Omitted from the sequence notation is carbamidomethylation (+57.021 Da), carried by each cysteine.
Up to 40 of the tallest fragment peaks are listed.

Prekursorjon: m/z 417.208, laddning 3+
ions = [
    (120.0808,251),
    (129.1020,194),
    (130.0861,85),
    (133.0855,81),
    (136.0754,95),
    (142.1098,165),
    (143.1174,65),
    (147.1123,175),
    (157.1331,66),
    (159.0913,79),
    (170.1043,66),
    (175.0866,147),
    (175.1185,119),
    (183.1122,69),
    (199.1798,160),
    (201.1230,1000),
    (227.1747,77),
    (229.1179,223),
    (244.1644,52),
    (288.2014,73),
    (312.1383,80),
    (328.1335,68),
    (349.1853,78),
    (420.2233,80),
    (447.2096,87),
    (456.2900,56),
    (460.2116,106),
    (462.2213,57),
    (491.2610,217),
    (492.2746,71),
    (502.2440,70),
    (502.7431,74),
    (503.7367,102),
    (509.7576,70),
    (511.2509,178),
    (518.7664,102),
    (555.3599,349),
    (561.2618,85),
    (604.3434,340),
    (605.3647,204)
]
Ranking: unidentified
Precursor neutral mass: 1248.602 Da

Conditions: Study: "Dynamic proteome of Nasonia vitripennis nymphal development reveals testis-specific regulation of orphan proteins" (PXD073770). The origin of the sample is Nasonia vitripennis. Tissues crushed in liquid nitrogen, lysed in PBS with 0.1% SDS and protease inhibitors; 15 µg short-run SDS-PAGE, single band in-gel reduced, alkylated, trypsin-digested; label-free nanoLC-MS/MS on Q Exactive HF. Digestion: trypsin. The peptides were measured on Q Exactive HF.